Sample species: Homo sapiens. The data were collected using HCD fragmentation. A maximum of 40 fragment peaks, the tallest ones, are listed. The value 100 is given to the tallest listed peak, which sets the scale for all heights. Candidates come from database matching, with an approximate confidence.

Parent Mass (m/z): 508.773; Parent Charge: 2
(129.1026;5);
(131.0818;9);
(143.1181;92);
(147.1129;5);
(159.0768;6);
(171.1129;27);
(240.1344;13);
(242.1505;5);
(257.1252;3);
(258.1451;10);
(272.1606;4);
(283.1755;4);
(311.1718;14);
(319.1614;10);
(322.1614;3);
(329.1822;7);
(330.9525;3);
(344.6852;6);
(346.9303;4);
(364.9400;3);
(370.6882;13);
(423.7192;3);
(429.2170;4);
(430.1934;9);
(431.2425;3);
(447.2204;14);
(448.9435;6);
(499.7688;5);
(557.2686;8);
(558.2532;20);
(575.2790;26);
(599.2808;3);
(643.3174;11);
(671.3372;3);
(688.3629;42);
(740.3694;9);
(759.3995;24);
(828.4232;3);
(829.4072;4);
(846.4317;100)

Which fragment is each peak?
mz,ion
147.1129,y1 +K
319.1614,y3 +GD
447.2204,y4 +Q
575.2790,y5 +Q
688.3629,y6 +I
344.6852,y6 2+
759.3995,y7 +A
846.4317,y8 +S
423.7192,y8 2+
171.1129,b2 +GI
258.1451,b3 +S
329.1822,b4 +A
129.1026,y1-H2O
430.1934,y4-NH3
557.2686,y5-H2O
558.2532,y5-NH3
671.3372,y6-NH3
828.4232,y8-H2O
829.4072,y8-NH3
240.1344,b3-H2O
311.1718,b4-H2O
143.1181,a2
499.7688,precursor-H2O 2+
131.0818,int(SA-CO)
159.0768,int(SA)
242.1505,int(IQ)
257.1252,int(QQ)
272.1606,int(ISA)

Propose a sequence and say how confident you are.
#1 GISAIQQGDK (prob. 99%)

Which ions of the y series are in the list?
y1, y3, y4, y5, y6, y7 and y8.

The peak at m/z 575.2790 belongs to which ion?
The peak at m/z 575.2790 is y5: the last 5 residues (QQGDK), charge 1+.